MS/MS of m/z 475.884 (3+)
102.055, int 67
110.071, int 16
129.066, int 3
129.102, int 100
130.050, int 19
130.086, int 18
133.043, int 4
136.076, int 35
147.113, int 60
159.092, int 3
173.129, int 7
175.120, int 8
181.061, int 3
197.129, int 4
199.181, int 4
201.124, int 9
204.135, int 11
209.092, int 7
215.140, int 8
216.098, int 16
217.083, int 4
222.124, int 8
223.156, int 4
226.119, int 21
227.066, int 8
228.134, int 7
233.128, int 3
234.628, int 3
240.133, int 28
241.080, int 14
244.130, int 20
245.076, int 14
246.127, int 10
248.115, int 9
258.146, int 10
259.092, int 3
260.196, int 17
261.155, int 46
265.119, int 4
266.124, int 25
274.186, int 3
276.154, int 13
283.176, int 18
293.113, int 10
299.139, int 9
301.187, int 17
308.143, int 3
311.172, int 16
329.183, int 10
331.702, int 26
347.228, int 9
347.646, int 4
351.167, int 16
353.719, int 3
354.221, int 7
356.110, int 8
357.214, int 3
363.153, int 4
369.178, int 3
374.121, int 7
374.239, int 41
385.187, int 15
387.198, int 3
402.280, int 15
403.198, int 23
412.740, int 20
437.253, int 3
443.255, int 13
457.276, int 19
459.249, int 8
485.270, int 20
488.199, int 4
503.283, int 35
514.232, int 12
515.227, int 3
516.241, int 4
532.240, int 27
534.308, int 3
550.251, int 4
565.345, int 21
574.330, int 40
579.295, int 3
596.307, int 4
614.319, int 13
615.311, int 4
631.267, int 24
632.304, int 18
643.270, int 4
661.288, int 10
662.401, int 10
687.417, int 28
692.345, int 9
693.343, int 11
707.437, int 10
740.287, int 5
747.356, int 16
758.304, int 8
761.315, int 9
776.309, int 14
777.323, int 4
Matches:
* EKYEEDEELNK: 0.99
Chemical formula: C60H92N14O26 | Calculated mass: 1424.6307 Da | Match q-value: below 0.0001 | Protein's organism: Nasonia vitripennis | Observed mass: 1424.630 Da
Peaks accounted for:
y1 147.113
y2 261.155
y3 374.239
y4 503.283
y6 747.356
b2 258.146
b4 550.251
y1-18 129.102
y1-17 130.086
y2-17 244.130
y3-17 357.214
y4-18 485.270
y5-18 614.319
b2-18 240.133
b3-18 403.198
b4-18 532.240
b5-18 661.288
b6-18 776.309
b10-18(2+) 631.267
a1 102.055
EED-18 internal 356.110
EED internal 374.121
immonium Y 136.076

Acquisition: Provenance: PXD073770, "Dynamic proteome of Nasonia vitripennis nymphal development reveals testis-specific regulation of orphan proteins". Biological source: Nasonia vitripennis. Tissues crushed in liquid nitrogen, lysed in PBS with 0.1% SDS and protease inhibitors; 15 µg short-run SDS-PAGE, single band in-gel reduced, alkylated, trypsin-digested; label-free nanoLC-MS/MS on Q Exactive HF. Proteins were proteolysed with trypsin. Source instrument: Q Exactive HF.